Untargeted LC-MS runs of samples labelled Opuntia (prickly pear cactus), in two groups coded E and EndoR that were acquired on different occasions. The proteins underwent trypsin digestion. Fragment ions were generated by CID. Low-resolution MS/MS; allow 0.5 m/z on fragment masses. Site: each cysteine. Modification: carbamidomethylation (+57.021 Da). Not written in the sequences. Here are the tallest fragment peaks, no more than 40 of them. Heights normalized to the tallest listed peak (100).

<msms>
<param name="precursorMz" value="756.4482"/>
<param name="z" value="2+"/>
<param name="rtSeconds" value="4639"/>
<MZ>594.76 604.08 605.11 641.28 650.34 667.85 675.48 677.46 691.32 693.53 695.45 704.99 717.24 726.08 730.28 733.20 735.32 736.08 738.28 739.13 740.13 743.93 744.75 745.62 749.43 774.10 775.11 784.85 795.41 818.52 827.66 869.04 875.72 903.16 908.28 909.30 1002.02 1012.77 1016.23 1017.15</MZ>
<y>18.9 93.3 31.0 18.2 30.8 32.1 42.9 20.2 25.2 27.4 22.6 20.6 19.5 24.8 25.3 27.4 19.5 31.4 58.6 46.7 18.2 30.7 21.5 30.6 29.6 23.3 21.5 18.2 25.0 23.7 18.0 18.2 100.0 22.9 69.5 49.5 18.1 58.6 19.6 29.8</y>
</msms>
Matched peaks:
  604.08 y5
  717.24 y6
  774.10 y7
  903.16 y8
  1016.23 y9
  650.34 y12(2+)
  738.28 b7
  795.41 b8
  908.28 b9
  605.11 y5 13C
  909.30 b9 13C
Interpretation: VILGLLEGLPTMQK
How sure: strong, 90%
Runners-up: n/a
Chemical formula: C69H122N16O19S | Matched intensity: 35% | Cleavages seen: 6 of 13 | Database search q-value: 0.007 | Residues whose order the peaks leave open: V1-I2, L3-L5, P10-K14